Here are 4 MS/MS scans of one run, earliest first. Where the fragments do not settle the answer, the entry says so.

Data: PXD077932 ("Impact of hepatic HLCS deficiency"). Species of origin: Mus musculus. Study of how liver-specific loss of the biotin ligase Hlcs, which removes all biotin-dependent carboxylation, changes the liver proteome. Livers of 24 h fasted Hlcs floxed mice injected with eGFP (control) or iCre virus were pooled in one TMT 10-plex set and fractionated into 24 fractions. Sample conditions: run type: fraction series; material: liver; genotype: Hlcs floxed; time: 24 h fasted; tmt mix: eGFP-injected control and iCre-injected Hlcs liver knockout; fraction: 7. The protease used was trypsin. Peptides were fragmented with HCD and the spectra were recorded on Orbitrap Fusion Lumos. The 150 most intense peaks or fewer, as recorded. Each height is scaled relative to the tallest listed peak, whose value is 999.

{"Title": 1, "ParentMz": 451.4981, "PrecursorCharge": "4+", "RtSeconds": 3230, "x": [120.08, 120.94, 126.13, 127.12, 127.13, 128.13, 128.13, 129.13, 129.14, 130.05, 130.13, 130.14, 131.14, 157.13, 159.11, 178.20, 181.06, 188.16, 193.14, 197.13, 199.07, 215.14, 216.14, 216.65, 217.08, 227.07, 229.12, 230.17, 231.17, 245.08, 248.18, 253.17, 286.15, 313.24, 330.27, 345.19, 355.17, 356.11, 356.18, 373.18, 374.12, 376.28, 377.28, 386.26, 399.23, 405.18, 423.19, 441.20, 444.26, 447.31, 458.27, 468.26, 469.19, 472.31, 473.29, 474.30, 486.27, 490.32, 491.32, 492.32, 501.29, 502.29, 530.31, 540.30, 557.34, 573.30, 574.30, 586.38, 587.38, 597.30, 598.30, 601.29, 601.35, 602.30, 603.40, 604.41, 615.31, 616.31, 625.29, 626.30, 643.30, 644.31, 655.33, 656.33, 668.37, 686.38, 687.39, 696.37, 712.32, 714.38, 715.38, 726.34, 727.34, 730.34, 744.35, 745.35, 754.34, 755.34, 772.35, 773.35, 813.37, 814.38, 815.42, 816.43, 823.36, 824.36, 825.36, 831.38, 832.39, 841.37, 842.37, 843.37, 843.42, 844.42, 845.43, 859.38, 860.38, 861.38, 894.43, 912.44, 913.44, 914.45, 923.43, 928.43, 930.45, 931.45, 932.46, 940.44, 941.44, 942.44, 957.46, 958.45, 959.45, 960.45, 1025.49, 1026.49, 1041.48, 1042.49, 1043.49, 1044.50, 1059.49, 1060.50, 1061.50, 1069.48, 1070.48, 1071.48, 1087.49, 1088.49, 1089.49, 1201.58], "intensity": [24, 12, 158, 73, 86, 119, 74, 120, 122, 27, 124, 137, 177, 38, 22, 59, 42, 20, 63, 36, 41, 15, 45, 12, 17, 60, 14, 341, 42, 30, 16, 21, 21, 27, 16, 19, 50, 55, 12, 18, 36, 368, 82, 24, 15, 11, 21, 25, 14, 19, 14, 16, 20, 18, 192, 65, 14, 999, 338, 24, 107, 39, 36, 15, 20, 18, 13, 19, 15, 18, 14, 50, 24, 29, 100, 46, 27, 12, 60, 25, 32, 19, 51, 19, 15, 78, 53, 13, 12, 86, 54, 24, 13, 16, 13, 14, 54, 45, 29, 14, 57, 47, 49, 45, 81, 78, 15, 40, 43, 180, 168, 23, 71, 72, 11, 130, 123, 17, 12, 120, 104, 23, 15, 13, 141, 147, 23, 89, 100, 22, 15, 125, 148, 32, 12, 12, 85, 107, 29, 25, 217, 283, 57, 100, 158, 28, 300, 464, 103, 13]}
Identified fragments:
- 126.13: reporter ion
- 127.12: reporter ion
- 127.13: reporter ion
- 128.13: reporter ion
- 128.13: reporter ion
- 129.13: reporter ion
- 129.14: reporter ion
- 130.13: reporter ion
- 130.14: reporter ion
- 131.14: reporter ion
- 217.08: a2
- 227.07: b2-H2O
- 229.12: int VE
- 230.17: intact tag
- 231.17: intact tag 13C
- 245.08: b2
- 286.15: int RE
- 355.17: int RES-H2O
- 356.11: b3-H2O
- 356.18: int RES-H2O 13C
- 373.18: int RES
- 374.12: b3
- 376.28: y1
- 377.28: y1 13C
- 399.23: int EIR
- 469.19: b4-H2O
- 472.31: y2-H2O
- 473.29: y2-NH3
- 474.30: y2-NH3 13C
- 486.27: int IRES
- 490.32: y2
- 491.32: y2 13C
- 492.32: y2 13C2
- 586.38: y3-NH3
- 587.38: y3-NH3 13C
- 603.40: y3
- 604.41: y3 13C
- 615.31: a5
- 616.31: a5 13C
- 625.29: b5-H2O
- 626.30: b5-H2O 13C
- 643.30: b5
- 644.31: b5 13C
- 744.35: a6
- 754.34: b6-H2O
- 755.34: b6-H2O 13C
- 772.35: b6
- 773.35: b6 13C
- 831.38: a7
- 832.39: a7 13C
- 841.37: b7-H2O
- 842.37: b7-H2O 13C
- 843.37: b7-H2O 13C2
- 859.38: b7
- 860.38: b7 13C
- 861.38: b7 13C2
- 930.45: a8
- 931.45: a8 13C
- 932.46: a8 13C2
- 940.44: b8-H2O
- 941.44: b8-H2O 13C
- 942.44: b8-H2O 13C2
- 958.45: b8
- 959.45: b8 13C
- 960.45: b8 13C2
- 1059.49: a9
- 1060.50: a9 13C
- 1061.50: a9 13C2
- 1069.48: b9-H2O
- 1087.49: b9
Peptide candidates:
* EDEIRESVEIINK[+229.1629], 99%
Intensity explained: 67%; Backbone bonds with an ion: 10 of 12

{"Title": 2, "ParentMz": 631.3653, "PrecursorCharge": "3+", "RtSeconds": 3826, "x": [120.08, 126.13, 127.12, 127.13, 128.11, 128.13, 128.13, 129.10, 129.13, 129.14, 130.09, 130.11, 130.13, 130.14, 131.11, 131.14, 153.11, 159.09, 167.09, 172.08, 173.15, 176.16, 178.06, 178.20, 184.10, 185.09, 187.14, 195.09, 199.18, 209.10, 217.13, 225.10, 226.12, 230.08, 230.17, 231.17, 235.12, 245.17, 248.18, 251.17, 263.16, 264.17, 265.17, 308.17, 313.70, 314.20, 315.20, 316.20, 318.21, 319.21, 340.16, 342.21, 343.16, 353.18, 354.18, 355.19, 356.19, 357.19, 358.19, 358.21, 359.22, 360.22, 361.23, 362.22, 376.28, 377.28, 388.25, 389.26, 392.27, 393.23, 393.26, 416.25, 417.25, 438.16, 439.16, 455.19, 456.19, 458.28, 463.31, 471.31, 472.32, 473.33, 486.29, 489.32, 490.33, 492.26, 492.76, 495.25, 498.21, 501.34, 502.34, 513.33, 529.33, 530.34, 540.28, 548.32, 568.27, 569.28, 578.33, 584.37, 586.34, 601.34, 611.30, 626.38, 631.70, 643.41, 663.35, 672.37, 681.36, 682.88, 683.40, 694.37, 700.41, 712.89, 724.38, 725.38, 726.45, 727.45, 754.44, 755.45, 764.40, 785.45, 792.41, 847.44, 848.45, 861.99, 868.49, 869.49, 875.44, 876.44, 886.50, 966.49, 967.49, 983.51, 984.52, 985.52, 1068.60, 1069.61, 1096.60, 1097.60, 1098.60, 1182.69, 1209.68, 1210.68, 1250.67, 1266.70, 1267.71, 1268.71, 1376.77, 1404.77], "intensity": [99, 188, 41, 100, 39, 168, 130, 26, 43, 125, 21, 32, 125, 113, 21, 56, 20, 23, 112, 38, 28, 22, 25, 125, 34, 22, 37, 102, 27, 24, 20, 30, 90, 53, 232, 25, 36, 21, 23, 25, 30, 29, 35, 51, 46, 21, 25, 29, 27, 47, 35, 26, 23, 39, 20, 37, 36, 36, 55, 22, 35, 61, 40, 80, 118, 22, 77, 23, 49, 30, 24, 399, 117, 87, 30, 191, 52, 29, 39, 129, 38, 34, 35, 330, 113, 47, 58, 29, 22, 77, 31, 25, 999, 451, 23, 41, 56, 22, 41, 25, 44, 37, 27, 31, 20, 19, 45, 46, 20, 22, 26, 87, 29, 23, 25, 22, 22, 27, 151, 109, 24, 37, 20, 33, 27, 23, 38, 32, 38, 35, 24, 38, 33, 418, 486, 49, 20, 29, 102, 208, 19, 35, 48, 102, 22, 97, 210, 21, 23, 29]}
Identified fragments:
- 126.13: reporter ion
- 127.12: reporter ion
- 127.13: reporter ion
- 128.13: reporter ion
- 128.13: reporter ion
- 129.13: reporter ion
- 129.14: reporter ion
- 130.13: reporter ion
- 130.14: reporter ion
- 131.14: reporter ion
- 159.09: imm. W
- 230.17: intact tag
- 231.17: intact tag 13C
- 245.17: y2++
- 308.17: int LGH
- 313.70: y3++
- 314.20: y3++ 13C
- 340.16: int PQN
- 342.21: y4++
- 343.16: int NDL
- 376.28: y1
- 377.28: y1 13C
- 388.25: a1
- 389.26: a1 13C
- 416.25: b1
- 417.25: b1 13C
- 455.19: int PQND
- 456.19: int PQND 13C
- 471.31: y2-H2O
- 472.32: y2-H2O 13C
- 489.32: y2
- 490.33: y2 13C
- 501.34: a2
- 502.34: a2 13C
- 529.33: b2
- 530.34: b2 13C
- 568.27: int PQNDL
- 569.28: int PQNDL 13C
- 626.38: b3
- 681.36: int PQNDLL
- 683.40: y4
- 726.45: a4
- 754.44: b4
- 755.45: b4 13C
- 868.49: b5
- 869.49: b5 13C
- 966.49: b6-NH3
- 967.49: b6-NH3 13C
- 983.51: b6
- 984.52: b6 13C
- 985.52: b6 13C2
- 1068.60: a7
- 1096.60: b7
- 1209.68: b8
- 1266.70: b9
Peptide candidates:
* [+229.1629]-WLPQNDLLGHP[+15.9949]K[+229.1629], 55%
* [+229.1629]-WIPQNDLLGHP[+15.9949]K[+229.1629], 20%
Leucine and isoleucine cannot be told apart here.

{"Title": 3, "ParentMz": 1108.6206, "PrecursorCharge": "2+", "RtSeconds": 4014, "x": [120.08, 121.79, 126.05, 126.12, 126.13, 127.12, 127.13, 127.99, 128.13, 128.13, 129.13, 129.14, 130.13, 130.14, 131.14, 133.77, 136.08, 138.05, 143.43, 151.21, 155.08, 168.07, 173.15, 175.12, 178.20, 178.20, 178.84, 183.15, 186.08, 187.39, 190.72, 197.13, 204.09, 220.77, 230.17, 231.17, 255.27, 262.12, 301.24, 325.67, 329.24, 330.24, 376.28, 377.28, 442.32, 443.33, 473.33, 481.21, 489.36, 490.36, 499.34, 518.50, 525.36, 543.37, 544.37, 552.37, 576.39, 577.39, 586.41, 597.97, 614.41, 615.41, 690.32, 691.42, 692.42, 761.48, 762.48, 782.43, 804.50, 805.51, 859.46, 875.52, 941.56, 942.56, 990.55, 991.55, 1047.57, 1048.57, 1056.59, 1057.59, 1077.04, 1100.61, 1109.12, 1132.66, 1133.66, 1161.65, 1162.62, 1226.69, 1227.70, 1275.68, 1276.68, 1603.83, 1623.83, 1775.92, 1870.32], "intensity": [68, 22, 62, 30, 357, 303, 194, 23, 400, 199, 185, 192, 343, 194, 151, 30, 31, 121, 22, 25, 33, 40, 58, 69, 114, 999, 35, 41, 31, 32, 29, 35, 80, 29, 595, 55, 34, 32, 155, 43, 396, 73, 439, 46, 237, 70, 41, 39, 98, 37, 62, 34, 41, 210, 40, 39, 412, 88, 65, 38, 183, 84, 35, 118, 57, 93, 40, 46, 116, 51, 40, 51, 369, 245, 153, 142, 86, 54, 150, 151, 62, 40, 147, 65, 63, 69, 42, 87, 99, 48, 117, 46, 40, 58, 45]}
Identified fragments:
- 120.08: imm. F
- 126.12: reporter ion
- 126.13: reporter ion
- 127.12: reporter ion
- 127.13: reporter ion
- 128.13: reporter ion
- 128.13: reporter ion
- 129.13: reporter ion
- 129.14: reporter ion
- 130.13: reporter ion
- 130.14: reporter ion
- 131.14: reporter ion
- 230.17: intact tag
- 231.17: intact tag 13C
- 262.12: int FN
- 301.24: a1
- 329.24: b1
- 330.24: b1 13C
- 376.28: y1
- 377.28: y1 13C
- 442.32: b2
- 443.33: b2 13C
- 481.21: int N[+0.9840]HLD
- 489.36: y2
- 490.36: y2 13C
- 525.36: b3-H2O
- 543.37: b3
- 544.37: b3 13C
- 576.39: y3
- 577.39: y3 13C
- 586.41: a4
- 614.41: b4
- 615.41: b4 13C
- 691.42: y4
- 692.42: y4 13C
- 761.48: b5
- 762.48: b5 13C
- 804.50: y5
- 805.51: y5 13C
- 875.52: b6
- 941.56: y6
- 942.56: y6 13C
- 990.55: b7
- 991.55: b7 13C
- 1047.57: b8
- 1048.57: b8 13C
- 1056.59: y7
- 1057.59: y7 13C
- 1226.69: y9
- 1227.70: y9 13C
- 1275.68: b10
- 1623.83: b13-NH3
Peptide candidates:
* [+229.1629]-VITAFNDGLN[+0.9840]HLDSLK[+229.1629], 99%
Intensity explained: 72%; Backbone bonds with an ion: 15 of 15

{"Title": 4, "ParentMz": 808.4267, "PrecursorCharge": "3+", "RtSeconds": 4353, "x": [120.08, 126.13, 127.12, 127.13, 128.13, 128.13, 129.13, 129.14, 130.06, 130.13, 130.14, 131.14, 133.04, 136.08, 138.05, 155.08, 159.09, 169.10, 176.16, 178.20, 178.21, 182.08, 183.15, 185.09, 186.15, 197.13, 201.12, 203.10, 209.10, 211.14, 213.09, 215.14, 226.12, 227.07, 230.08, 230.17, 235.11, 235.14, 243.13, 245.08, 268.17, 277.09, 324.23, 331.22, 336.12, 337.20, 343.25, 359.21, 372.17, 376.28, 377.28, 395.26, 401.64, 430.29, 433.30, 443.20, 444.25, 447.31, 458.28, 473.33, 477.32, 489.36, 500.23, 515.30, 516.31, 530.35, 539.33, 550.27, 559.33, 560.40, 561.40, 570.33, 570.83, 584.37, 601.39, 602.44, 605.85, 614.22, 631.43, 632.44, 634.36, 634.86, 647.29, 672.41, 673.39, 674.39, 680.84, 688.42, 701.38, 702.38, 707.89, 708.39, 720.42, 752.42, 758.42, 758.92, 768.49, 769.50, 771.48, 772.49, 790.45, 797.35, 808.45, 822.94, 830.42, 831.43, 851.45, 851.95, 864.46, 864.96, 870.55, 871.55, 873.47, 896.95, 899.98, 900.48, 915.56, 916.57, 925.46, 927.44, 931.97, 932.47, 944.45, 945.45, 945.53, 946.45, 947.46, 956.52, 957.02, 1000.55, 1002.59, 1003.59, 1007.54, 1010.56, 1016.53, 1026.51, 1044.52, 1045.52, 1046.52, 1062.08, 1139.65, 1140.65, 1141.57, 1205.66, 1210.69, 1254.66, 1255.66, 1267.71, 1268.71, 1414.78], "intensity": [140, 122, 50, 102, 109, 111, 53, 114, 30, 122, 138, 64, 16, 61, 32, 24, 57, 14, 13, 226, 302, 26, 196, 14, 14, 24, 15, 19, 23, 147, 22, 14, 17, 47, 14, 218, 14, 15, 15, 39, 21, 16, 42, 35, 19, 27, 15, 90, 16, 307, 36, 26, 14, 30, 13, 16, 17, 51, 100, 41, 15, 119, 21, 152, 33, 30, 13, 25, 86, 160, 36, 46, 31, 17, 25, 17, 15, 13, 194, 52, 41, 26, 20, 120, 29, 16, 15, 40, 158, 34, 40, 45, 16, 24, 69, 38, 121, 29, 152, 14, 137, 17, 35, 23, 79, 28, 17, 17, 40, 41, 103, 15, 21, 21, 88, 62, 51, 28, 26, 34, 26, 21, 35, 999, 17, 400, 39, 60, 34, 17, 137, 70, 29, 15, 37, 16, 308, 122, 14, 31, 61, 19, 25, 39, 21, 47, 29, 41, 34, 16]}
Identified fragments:
- 120.08: imm. F
- 126.13: reporter ion
- 127.12: reporter ion
- 127.13: reporter ion
- 128.13: reporter ion
- 128.13: reporter ion
- 129.13: reporter ion
- 129.14: reporter ion
- 130.13: reporter ion
- 130.14: reporter ion
- 131.14: reporter ion
- 136.08: imm. Y
- 230.17: intact tag
- 331.22: b1
- 376.28: y1
- 377.28: y1 13C
- 430.29: y2-NH3
- 447.31: y2
- 530.35: y3-CH4SO
- 559.33: b3
- 601.39: y4-CH4SO
- 672.41: b4
- 688.42: y5-CH4SO
- 752.42: y5
- 771.48: b5
- 772.49: b5 13C
- 870.55: b6
- 871.55: b6 13C
- 1007.54: y8-CH4SO
- 1205.66: b9
Peptide candidates:
* [+229.1629]-TIDLVVYGDFN[+0.9840]GFSAM[+15.9949]AK[+229.1629], 80%
* [+229.1629]-TIDLVVYGDFNGFSAM[+15.9949]AK[+229.1629] as its M+1 isotope, 10%
Deamidation and a 13C precursor both add about 1 Da.